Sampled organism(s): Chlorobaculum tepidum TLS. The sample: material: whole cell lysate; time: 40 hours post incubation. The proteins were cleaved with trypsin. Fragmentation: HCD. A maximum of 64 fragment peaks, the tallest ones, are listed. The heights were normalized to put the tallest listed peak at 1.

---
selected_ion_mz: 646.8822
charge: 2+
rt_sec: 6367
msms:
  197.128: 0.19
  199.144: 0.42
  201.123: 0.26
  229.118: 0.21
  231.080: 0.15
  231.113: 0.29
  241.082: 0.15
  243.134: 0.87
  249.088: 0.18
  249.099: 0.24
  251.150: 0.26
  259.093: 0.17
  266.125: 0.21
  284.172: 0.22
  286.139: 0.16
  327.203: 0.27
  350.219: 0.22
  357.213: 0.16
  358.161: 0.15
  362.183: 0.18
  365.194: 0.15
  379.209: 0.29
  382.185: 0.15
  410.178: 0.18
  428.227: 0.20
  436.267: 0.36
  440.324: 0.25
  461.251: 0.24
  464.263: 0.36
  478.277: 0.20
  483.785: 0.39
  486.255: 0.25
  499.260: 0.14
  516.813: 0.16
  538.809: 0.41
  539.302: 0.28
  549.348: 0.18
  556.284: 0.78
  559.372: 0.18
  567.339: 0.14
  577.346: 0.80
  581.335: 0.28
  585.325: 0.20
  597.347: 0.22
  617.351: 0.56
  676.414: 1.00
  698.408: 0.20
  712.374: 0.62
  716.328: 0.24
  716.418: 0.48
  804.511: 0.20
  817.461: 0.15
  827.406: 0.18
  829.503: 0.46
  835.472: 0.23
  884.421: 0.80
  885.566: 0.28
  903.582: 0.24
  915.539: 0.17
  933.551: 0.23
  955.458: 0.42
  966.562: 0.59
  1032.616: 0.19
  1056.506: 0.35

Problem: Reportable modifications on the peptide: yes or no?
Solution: No, there is none to report.

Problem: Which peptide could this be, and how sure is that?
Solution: VVQHLVKVEEL (confidence 99%)

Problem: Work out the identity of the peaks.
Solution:
| m/z | ion |
|---|---|
| 617.351 | y_5 |
| 716.418 | y_6 |
| 829.503 | y_7 |
| 966.562 | y_8 |
| 483.785 | y_8++ |
| 597.347 | y_10++ |
| 199.144 | b_2 |
| 327.203 | b_3 |
| 464.263 | b_4 |
| 577.346 | b_5 |
| 676.414 | b_6 |
| 804.511 | b_7 |
| 903.582 | b_8 |
| 1032.616 | b_9 |
| 516.813 | b_9++ |
| 581.335 | b_10++ |
| 243.134 | y_2-H2O |
| 698.408 | y_6-H2O |
| 538.809 | y_9-H2O++ |
| 539.302 | y_9-NH3++ |
| 885.566 | b_8-H2O |
| 436.267 | a_4 |
| 549.348 | a_5 |
| 201.123 | VE-CO internal |
| 229.118 | VE internal |
| 241.082 | EE-H2O internal |
| 251.150 | HL internal |
| 259.093 | EE internal |
| 266.125 | QH internal |
| 350.219 | HLV internal |
| 357.213 | KVE internal |
| 358.161 | VEE internal |
| 365.194 | VQH internal |
| 379.209 | QHL internal |
| 440.324 | LVKV internal |
| 478.277 | VQHL internal |
| 486.255 | KVEE internal |
Looks chimeric with: M[+15.9949]TTVDGLFTAGDGVGASGHK/3 at m/z 646.31, with b_2 249.088, y_2 284.172, y_4 428.227, y_5 499.260, y_6 556.284, y_8 712.374, y_9 827.406, y_10 884.421, y_11 955.458, y_12 1056.506